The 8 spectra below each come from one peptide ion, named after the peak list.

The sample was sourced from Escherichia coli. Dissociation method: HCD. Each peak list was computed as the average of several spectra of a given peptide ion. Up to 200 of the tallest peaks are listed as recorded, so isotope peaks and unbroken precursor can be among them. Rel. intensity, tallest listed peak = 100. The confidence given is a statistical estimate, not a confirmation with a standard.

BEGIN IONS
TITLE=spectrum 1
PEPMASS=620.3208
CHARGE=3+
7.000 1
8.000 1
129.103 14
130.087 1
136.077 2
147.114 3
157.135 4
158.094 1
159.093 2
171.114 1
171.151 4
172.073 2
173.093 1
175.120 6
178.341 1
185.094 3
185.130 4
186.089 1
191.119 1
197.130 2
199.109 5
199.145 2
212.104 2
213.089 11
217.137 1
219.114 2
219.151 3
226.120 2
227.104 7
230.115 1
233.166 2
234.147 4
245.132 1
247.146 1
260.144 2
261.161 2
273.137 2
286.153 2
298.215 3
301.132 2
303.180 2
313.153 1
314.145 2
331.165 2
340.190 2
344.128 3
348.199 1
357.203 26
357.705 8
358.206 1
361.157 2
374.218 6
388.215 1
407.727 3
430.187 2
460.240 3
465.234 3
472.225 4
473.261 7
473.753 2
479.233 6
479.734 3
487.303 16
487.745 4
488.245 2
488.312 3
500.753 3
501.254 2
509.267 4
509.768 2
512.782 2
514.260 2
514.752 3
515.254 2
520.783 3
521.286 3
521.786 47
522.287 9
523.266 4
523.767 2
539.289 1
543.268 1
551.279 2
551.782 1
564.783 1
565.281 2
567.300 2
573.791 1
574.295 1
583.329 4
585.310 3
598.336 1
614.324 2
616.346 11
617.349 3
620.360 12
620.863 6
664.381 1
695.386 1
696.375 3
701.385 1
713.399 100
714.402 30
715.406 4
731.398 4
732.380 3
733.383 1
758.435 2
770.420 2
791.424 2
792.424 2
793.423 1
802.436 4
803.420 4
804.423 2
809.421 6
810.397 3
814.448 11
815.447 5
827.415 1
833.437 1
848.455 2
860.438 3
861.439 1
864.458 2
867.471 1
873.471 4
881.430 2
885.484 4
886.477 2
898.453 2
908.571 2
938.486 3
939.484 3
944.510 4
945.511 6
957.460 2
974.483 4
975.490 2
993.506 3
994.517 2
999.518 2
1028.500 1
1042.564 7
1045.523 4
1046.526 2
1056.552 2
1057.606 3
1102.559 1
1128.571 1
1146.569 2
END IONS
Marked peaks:
  713.399 y6
  714.402 y6 iso1
  357.203 y6 2+
  487.303 y4
  814.448 y7
  616.346 y5
  213.089 b2
  357.705 y6 2+ iso1
  227.104 int(PE)
  175.120 y1
  479.233 b9-NH3 2+
  374.218 y3
  199.109 int(TP)
  815.447 y7 iso1
  715.406 y6 iso2
  487.745 b9 2+
  185.130 int(LA)
  885.484 y8
  523.266 b10 2+
  1045.523 b10
  157.135 int(LA-CO)
  472.225 b4
  803.420 b7
  974.483 b9
  344.128 b3
  696.375 y6-NH3
  585.310 b5
  185.094 a2
  514.752 b10-NH3 2+
  732.380 b6
  860.438 b8
  407.727 y7 2+
  479.734 b9-NH3 2+ iso1
  617.349 y5 iso1
  488.312 y4 iso1
  567.300 b5-H2O
  886.477 y8 iso1
  975.490 b9 iso1
  340.190 int(PEL)
  314.145 int(AGNA)
  1056.552 y10
  219.114 int(FA)
  1046.526 b10 iso1
  614.324 prec-H2O 3+
  488.245 b9 2+ iso1
  1146.569 b11
  565.281 b11-NH3 2+
  286.153 y2-NH3
  260.144 int(MK)
  523.767 b10 2+ iso1
  303.180 y2
  233.166 int(LF-CO)
  514.260 b10-H2O 2+
  172.073 int(GN)
  515.254 b10-NH3 2+ iso1
  957.460 b9-NH3
  261.161 int(LF)
  804.423 b7 iso1
  358.206 y6 2+ iso2
  191.119 int(FA-CO)
  598.336 y5-H2O
  564.783 b11-H2O 2+
  695.386 y6-H2O
  861.439 b8 iso1
  158.094 y1-NH3
  574.295 b11 2+ iso1
  867.471 y8-H2O
  733.383 b6 iso1
  173.093 int(AT)
  348.199 y6-H2O 2+
  186.089 int(NA)
  573.791 b11 2+
  171.114 int(TP-CO)
  1028.500 b10-NH3
  539.289 int(PELAQ)
Best hit: PDMKLFAGNATPELAQR
Probability: 99%
PTMs: none | Formula: C81H131N23O25S | Calculated mass: 1857.9407 Da | Intensity explained: 60%

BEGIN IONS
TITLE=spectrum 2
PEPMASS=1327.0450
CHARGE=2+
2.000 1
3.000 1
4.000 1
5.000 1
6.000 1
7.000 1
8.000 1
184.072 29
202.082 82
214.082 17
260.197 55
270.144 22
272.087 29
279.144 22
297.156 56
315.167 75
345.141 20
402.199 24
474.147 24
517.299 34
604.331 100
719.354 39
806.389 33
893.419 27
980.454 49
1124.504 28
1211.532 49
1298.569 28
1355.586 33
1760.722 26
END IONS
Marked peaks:
  604.331 y6
  202.082 b2
  315.167 b3
  297.156 b3-H2O
  260.197 y2
  1211.532 y13
  980.454 y10
  719.354 y7
  517.299 y5
  1355.586 y15
  806.389 y8
  184.072 b2-H2O
  1298.569 y14
  1124.504 y12
  893.419 y9
  402.199 b4
  345.141 int(SGAE)
Best hit: NSISSDSN[Deamidated]SSSGSSGSSGSSSSDSGAELK
Probability: 99%
PTMs: deamidation on N8 | Formula: C98H161N31O55 | Calculated mass: 2652.0754 Da | Intensity explained: 84%

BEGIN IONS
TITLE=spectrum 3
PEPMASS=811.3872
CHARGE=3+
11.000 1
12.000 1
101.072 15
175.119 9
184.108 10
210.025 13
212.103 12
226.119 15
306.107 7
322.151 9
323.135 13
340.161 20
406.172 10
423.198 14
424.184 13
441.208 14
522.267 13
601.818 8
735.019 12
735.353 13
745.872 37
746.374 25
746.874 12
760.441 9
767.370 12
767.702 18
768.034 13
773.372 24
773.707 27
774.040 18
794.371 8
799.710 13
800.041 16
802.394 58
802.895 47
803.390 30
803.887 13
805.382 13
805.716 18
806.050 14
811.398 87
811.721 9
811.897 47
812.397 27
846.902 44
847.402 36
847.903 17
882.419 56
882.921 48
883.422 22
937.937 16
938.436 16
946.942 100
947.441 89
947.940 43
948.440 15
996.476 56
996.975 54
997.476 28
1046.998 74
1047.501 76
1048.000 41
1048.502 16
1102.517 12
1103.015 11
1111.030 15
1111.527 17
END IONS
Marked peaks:
  946.942 y17 2+
  947.441 y17 2+ iso1
  811.398 prec 3+
  1047.501 y19 2+ iso1
  1046.998 y19 2+
  882.419 y16 2+
  996.476 y18 2+
  996.975 y18 2+ iso1
  882.921 y16 2+ iso1
  846.902 y15 2+
  947.940 y17 2+ iso2
  1048.000 y19 2+ iso2
  745.872 y13 2+
  847.402 y15 2+ iso1
  997.476 y18 2+ iso2
  773.707 y21 3+ iso1
  746.374 y13 2+ iso1
  773.372 y21 3+
  883.422 y16 2+ iso2
  340.161 b3
  774.040 y21 3+ iso2
  805.716 prec-H2O 3+ iso1
  847.903 y15 2+ iso2
  1111.527 y20 2+ iso1
  1048.502 y19 2+ iso3
  937.937 y17-H2O 2+
  938.436 y17-H2O 2+ iso1
  101.072 immonium Q
  948.440 y17 2+ iso3
  1111.030 y20 2+
  226.119 int(PQ)
  441.208 b4
  806.050 prec-H2O 3+ iso2
  423.198 b4-H2O
  323.135 b3-NH3
  424.184 b4-NH3
  805.382 prec-H2O 3+
  522.267 b5-H2O
  212.103 b2
  1102.517 y20-NH3 2+
  746.874 y13 2+ iso2
  1103.015 y20-NH3 2+ iso1
  184.108 a2
  322.151 b3-H2O
  811.721 prec 3+ iso1
  175.119 y1
  760.441 y6
  601.818 y10 2+
Best hit: NPQTVEASDSSNPMVDRSTIQR
Probability: 90%
PTMs: none | Formula: C97H162N32O39S | Calculated mass: 2431.1398 Da | Intensity explained: 79%

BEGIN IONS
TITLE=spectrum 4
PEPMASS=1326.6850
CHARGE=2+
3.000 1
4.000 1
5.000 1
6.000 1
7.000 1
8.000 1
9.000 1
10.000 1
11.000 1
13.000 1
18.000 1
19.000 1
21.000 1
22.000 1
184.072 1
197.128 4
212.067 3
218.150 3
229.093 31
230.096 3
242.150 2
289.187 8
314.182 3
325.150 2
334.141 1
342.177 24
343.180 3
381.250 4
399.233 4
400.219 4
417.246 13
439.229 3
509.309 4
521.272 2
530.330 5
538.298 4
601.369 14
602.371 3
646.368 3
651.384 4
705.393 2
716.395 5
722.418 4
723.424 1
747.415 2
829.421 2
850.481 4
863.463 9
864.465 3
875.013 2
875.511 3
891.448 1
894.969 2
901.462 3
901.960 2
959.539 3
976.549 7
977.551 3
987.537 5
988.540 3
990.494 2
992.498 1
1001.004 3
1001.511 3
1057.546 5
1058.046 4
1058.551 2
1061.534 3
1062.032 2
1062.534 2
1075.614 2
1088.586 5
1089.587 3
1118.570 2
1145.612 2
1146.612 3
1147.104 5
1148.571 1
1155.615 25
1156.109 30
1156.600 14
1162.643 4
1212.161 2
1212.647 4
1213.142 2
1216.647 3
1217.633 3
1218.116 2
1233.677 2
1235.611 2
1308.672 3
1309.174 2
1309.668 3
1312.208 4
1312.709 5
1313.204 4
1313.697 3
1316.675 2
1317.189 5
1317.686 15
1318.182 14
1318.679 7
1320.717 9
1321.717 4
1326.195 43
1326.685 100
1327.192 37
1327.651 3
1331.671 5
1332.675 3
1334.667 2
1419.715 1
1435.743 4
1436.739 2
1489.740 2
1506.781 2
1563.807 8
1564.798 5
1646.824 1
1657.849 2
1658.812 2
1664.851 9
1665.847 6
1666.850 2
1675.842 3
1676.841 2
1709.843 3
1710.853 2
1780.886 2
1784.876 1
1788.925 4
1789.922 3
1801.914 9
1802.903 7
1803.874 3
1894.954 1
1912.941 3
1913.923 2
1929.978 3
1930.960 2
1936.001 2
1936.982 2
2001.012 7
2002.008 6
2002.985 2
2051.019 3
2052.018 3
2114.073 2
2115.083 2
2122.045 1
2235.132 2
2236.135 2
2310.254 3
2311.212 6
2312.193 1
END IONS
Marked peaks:
  1326.685 prec 2+
  1327.192 prec 2+ iso1
  229.093 b2
  342.177 b3
  1317.686 prec-H2O 2+
  1318.182 prec-H2O 2+ iso1
  601.369 y6
  417.246 y4
  1801.914 y18
  863.463 y8
  1320.717 y13
  1664.851 y17
  1563.807 y16
  289.187 y3
  1802.903 y18 iso1
  976.549 y9
  1318.679 prec-H2O 2+ iso2
  1665.847 y17 iso1
  2311.212 y23
  716.395 y7
  530.330 y5
  1564.798 y16 iso1
  197.128 int(PV)
  651.384 b6
  1321.717 y13 iso1
  722.418 b7
  400.219 y4-NH3
  538.298 b5
  1162.643 y11
  399.233 y4-H2O
  1435.743 y14
  1212.647 y24 2+
  381.250 int(PVIA)
  977.551 y9 iso1
  314.182 a3
  1217.633 b12
  602.371 y6 iso1
  212.067 b2-NH3
  864.465 y8 iso1
  1912.941 y19-H2O
  218.150 y2
  1216.647 y12-NH3
  901.462 y18 2+
  439.229 b4
  343.180 b3 iso1
  230.096 b2 iso1
  1075.614 y10
  1658.812 b17-H2O
  1233.677 y12
  1213.142 y24 2+ iso1
  1436.739 y14 iso1
  705.393 b7-NH3
  521.272 b5-NH3
  1489.740 y15-NH3
  1913.923 y19-H2O iso1
  1218.116 b24 2+
  1118.570 b22 2+
  1666.850 y17 iso2
  1506.781 y15
  1145.612 y11-NH3
  901.960 y18 2+ iso1
  242.150 int(IQ)
  325.150 b3-NH3
  1646.824 y17-H2O
  992.498 y20-H2O 2+
  334.141 int(FDA)
  723.424 b7 iso1
  2312.193 y23 iso1
  1784.876 y18-NH3
Best hit: NNIPVIAQ[Deamidated]HTGADSASVIFDAIQAAK
Probability: 98%
PTMs: deamidation on Q8 | Formula: C116H186N32O39 | Calculated mass: 2651.3555 Da | Intensity explained: 60%

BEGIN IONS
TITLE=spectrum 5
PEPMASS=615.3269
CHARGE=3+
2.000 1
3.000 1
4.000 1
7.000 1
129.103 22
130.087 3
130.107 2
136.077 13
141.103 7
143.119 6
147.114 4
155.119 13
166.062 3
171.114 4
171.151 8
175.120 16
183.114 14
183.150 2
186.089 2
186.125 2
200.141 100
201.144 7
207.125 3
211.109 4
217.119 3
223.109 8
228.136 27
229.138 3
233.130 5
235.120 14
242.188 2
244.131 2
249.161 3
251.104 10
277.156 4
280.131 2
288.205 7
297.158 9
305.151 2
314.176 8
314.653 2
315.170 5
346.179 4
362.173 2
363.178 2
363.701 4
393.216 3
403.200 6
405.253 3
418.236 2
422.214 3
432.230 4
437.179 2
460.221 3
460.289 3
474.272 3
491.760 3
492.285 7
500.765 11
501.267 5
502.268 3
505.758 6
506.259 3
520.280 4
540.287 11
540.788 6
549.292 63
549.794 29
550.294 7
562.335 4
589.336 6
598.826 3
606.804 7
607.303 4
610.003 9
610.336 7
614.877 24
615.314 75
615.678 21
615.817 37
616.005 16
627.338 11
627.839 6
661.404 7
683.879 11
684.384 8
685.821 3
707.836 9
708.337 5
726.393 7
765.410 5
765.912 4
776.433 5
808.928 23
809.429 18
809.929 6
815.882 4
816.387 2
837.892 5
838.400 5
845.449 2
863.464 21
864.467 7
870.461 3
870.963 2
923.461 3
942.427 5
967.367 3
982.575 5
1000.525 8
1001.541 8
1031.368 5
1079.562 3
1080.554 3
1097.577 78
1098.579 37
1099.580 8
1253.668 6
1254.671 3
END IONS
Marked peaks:
  200.141 a2
  1097.577 y10
  549.292 y10 2+
  1098.579 y10 iso1
  549.794 y10 2+ iso1
  228.136 b2
  808.928 y15 2+
  863.464 y8
  809.429 y15 2+ iso1
  175.120 y1
  235.120 int(PH)
  136.077 immonium Y
  627.338 y12 2+
  500.765 y9 2+
  540.287 y10-H2O 2+
  683.879 y13 2+
  251.104 int(SY)
  297.158 b3-H2O
  223.109 int(SY-CO)
  1099.580 y10 iso2
  1000.525 y9
  1001.541 y9 iso1
  684.384 y13 2+ iso1
  201.144 a2 iso1
  661.404 y6
  864.467 y8 iso1
  550.294 y10 2+ iso2
  1253.668 y12
  809.929 y15 2+ iso2
  627.839 y12 2+ iso1
  143.119 int(LG-CO)
  540.788 y10-H2O 2+ iso1
  765.410 y14 2+
  776.433 y7
  501.267 y9 2+ iso1
  315.170 b3
  765.912 y14 2+ iso1
  211.109 b2-NH3
  277.156 int(YL)
  171.114 int(LG)
  562.335 y5
  598.826 y11 2+
  1080.554 y10-NH3
  1254.671 y12 iso1
  249.161 int(YL-CO)
  207.125 int(PH-CO)
  460.221 b4-H2O
  1079.562 y10-H2O
  491.760 y9-H2O 2+
  229.138 b2 iso1
  845.449 y8-H2O
  437.179 int(PHSD)
  186.125 int(GK)
Best hit: NISYLGVPHSDVTTGKR
Probability: 99%
PTMs: none | Formula: C80H130N24O26 | Calculated mass: 1842.9588 Da | Intensity explained: 60%

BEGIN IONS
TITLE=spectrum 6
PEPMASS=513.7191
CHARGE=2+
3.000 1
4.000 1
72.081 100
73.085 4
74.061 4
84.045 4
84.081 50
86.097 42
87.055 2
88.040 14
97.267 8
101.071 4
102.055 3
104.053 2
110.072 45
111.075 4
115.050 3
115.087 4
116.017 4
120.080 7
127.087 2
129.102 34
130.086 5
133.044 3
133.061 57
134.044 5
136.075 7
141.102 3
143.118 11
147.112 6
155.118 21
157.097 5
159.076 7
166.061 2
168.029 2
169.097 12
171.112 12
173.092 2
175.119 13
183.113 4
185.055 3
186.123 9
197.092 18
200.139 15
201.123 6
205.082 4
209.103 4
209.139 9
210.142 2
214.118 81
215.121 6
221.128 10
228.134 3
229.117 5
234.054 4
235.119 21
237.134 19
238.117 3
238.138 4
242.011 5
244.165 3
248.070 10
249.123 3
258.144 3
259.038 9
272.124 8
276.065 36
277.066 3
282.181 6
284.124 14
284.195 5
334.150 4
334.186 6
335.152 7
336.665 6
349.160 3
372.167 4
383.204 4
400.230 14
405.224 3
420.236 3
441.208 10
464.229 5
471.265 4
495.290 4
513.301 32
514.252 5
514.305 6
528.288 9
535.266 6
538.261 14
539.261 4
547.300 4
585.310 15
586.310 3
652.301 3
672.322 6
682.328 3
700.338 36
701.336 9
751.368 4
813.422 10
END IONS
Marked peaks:
  72.081 immonium V
  110.072 immonium H
  276.065 b2
  88.040 a1
  538.261 y5
  441.208 y4
  248.070 a2
  259.038 b2-NH3
  334.186 int(PHV)
  134.044 y1
  73.085 immonium V iso1
  205.082 y2
  539.261 y5 iso1
  751.368 y7
  111.075 immonium H iso1
  652.301 y6
  277.066 b2 iso1
  349.160 int(NPH)
  133.044 immonium C(cam)
  405.224 int(PHVA)
  87.055 immonium N
Best hit: N[Deamidated]C[Carbamidomethyl]VNPHVAD
Probability: 99%
PTMs: deamidation on N1 and carbamidomethylation on C2 | Formula: C41H63N13O16S | Calculated mass: 1025.4236 Da | Intensity explained: 26%

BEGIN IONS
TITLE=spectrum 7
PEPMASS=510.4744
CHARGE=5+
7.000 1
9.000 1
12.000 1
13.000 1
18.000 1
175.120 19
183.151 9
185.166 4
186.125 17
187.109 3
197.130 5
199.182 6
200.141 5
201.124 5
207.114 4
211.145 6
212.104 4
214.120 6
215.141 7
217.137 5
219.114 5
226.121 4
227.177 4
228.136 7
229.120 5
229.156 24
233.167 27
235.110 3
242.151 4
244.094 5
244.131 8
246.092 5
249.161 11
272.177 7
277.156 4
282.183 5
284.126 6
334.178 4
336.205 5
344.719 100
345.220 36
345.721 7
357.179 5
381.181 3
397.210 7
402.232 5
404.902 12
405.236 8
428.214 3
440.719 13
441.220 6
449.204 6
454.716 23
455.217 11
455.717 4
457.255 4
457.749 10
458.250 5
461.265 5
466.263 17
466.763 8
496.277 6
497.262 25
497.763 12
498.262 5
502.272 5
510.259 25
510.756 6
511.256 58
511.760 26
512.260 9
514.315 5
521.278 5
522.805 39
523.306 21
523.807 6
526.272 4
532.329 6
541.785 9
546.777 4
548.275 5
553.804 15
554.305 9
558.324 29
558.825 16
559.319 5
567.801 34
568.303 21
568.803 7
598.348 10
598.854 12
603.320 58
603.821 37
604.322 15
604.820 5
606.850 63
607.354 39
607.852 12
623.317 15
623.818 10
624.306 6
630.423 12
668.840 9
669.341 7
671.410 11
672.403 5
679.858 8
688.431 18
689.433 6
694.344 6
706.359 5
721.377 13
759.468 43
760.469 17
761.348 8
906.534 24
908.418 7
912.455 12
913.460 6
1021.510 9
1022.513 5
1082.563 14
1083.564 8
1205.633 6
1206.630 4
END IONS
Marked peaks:
  344.719 y5 2+
  606.850 y10 2+
  603.320 b10 2+
  607.354 y10 2+ iso1
  522.805 y8 2+
  603.821 b10 2+ iso1
  345.220 y5 2+ iso1
  567.801 b9 2+
  558.324 y9 2+
  454.716 b7 2+
  568.303 b9 2+ iso1
  523.306 y8 2+ iso1
  175.120 y1
  688.431 y5
  466.263 y7 2+
  558.825 y9 2+ iso1
  604.322 b10 2+ iso2
  607.852 y10 2+ iso2
  404.902 y10 3+
  455.217 b7 2+ iso1
  671.410 y5-NH3
  457.749 y7-NH3 2+
  1021.510 b8
  183.151 int(PI-CO)
  668.840 b11 2+
  466.763 y7 2+ iso1
  405.236 y10 3+ iso1
  568.803 b9 2+ iso2
  228.136 int(NL)
  345.721 y5 2+ iso2
  908.418 b7
  669.341 b11 2+ iso1
  689.433 y5 iso1
  211.145 int(PI)
  199.182 int(LI-CO)
  1205.633 b10
  523.807 y8 2+ iso2
  246.092 b2
  402.232 y6 2+
  672.403 y5-NH3 iso1
  1022.513 b8 iso1
  282.183 int(PAL)
  357.179 int(LQD)
  514.315 int(PIFR)
  461.265 y3-NH3
  559.319 y9 2+ iso2
  244.094 int(QD)
  458.250 y7-NH3 2+ iso1
  604.820 b10 2+ iso3
  200.141 int(NL-CO)
  336.205 y5-NH3 2+
  242.151 int(LQ)
  457.255 y7-H2O 2+
  1206.630 b10 iso1
  455.717 b7 2+ iso2
  227.177 int(LI)
  428.214 int(ALQD)
  381.181 b6 2+
Best hit: MNLQHHFLIAMPALQDPIFRR
Probability: 99%
PTMs: none | Formula: C116H182N34O27S2 | Calculated mass: 2547.3355 Da | Intensity explained: 56%

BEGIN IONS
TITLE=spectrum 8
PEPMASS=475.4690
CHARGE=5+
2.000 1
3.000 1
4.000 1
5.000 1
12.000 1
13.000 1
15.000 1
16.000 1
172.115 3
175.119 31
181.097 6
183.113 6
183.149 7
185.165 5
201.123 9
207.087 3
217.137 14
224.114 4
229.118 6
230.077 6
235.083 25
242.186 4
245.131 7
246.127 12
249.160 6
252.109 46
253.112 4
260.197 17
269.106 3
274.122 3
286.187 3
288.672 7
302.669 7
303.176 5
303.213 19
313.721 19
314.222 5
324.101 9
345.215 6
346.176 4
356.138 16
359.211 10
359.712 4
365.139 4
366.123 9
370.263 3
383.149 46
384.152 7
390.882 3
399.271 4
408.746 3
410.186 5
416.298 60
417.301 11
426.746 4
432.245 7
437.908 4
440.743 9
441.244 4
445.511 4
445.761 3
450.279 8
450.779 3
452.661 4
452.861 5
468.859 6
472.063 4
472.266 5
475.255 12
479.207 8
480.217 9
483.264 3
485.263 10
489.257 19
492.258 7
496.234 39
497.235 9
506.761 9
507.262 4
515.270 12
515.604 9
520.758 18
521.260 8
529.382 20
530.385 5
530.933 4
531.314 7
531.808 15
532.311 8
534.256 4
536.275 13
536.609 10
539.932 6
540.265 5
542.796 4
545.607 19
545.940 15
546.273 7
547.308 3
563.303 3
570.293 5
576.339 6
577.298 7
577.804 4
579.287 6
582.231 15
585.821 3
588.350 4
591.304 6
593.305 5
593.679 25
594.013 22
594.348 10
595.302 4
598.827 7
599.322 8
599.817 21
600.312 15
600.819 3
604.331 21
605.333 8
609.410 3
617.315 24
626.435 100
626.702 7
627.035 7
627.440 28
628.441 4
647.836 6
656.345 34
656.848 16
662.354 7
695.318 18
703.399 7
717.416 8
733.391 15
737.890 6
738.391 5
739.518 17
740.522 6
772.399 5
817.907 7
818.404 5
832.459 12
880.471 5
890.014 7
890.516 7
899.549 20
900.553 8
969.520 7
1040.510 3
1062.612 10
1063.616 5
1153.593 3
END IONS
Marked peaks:
  626.435 y5
  416.298 y3
  252.109 b2
  383.149 b3
  496.234 b4
  175.119 y1
  627.440 y5 iso1
  593.679 y15 3+
  235.083 b2-NH3
  594.013 y15 3+ iso1
  599.817 b11 2+
  899.549 y7
  529.382 y4
  303.213 y2
  545.607 b14 3+
  313.721 y5 2+
  739.518 y6
  600.312 b11 2+ iso1
  545.940 b14 3+ iso1
  531.808 y8 2+
  217.137 int(ML-CO)
  246.127 int(C[Carbamidomethyl]L-CO)
  417.301 y3 iso1
  1062.612 y8
  594.348 y15 3+ iso2
  324.101 int(YC[Carbamidomethyl])
  497.235 b4 iso1
  366.123 b3-NH3
  900.553 y7 iso1
  532.311 y8 2+ iso1
  450.279 y7 2+
  479.207 b4-NH3
  890.014 y15 2+
  626.702 y16 3+
  492.258 b13 3+
  384.152 b3 iso1
  817.907 b14 2+
  890.516 y15 2+ iso1
  627.035 y16 3+ iso1
  245.131 int(ML)
  546.273 b14 3+ iso2
  737.890 b13 2+
  591.304 b11-NH3 2+
  740.522 y6 iso1
  818.404 b14 2+ iso1
  314.222 y5 2+ iso1
  1063.616 y8 iso1
  452.861 y19 5+ iso1
  738.391 b13 2+ iso1
  472.266 prec-NH3 5+ iso1
  530.385 y4 iso1
  452.661 y19 5+
  595.302 b5
  472.063 prec-NH3 5+
  588.350 y9 2+
  224.114 a2
  253.112 b2 iso1
  628.441 y5 iso2
  242.186 int(LK)
  437.908 b12 3+
  399.271 y3-NH3
  365.139 b3-H2O
  600.819 b11 2+ iso2
  609.410 y5-NH3
  286.187 y2-NH3
  450.779 y7 2+ iso1
  274.122 int(C[Carbamidomethyl]L)
  370.263 y6 2+
  269.106 int(HM)
Best hit: NHMLVGGVRPHLYC[Carbamidomethyl]LPILKR
Probability: 99%
PTMs: carbamidomethylation on C14 | Formula: C107H177N33O24S2 | Calculated mass: 2372.3086 Da | Intensity explained: 59%